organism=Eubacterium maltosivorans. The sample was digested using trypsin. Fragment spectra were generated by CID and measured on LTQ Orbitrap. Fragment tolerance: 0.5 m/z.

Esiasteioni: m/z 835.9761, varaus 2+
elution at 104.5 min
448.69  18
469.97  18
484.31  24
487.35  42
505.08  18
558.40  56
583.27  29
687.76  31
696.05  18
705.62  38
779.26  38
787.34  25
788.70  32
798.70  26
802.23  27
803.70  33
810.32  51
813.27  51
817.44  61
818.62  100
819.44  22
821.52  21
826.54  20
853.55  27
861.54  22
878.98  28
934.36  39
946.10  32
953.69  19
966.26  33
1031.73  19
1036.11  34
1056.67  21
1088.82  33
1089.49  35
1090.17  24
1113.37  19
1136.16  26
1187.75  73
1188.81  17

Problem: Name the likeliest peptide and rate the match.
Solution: {"SPLWVGGGVIFAPKSR": "almost certain"}

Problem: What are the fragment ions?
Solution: 487.35 (y4), 558.40 (y5), 818.62 (y7), 1031.73 (y10), 1088.82 (y11), 1187.75 (y12), 687.76 (y13^2), 484.31 (b4), 583.27 (b5), 853.55 (b9), 705.62 (y6 or b14^2), 819.44 (y7 13C), 1188.81 (y12 13C)

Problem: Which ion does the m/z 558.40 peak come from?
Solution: Ion y5 is the peak at m/z 558.40: the last 5 residues (APKSR), charge 1+.